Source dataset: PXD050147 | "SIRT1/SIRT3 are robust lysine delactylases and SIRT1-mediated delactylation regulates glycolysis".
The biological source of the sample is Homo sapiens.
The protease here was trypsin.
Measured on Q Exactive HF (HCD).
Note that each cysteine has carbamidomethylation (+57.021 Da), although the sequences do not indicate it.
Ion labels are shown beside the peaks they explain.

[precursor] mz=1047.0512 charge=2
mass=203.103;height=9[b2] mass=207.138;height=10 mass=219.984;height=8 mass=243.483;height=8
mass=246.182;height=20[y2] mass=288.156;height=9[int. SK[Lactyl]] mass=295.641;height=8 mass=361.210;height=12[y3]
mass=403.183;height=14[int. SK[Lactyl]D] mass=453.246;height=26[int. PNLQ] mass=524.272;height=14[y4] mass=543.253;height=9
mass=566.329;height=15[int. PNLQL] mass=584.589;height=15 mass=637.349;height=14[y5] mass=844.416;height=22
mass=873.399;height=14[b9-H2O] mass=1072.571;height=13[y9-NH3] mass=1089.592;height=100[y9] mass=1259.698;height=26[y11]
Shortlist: {"TTSK[Lactyl]DGTAGIPNLQLYDVK": "40%"}